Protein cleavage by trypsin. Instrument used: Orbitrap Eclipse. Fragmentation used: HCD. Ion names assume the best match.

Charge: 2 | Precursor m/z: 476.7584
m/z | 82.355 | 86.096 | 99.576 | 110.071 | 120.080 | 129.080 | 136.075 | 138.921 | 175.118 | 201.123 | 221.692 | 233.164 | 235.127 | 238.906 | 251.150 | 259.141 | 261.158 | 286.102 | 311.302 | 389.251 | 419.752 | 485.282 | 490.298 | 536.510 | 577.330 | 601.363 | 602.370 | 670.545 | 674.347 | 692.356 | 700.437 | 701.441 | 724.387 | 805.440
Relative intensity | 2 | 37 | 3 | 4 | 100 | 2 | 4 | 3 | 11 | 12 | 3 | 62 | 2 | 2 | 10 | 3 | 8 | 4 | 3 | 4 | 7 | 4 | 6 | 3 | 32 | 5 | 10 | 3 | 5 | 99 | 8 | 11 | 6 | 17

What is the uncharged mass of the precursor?
From (m/z − 1.00728) × 2 we get 951.502 Da.

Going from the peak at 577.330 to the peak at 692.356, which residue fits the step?
The gap comes to 115.026. The residue that fits is aspartate (D), residue mass 115.027.

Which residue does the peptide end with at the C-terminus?
R = arginine.

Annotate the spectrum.
86.096 [imm. L/I]; 120.080 [imm. F]; 175.118 [y1]; 233.164 [a2]; 259.141 [y2-NH3]; 261.158 [b2]; 389.251 [y3]; 490.298 [y4]; 577.330 [y5]; 674.347 [y6-H2O]; 692.356 [y6]; 805.440 [y7]

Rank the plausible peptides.
FLDSTLTR
Confidence: 0.99
Lower-ranked matches: -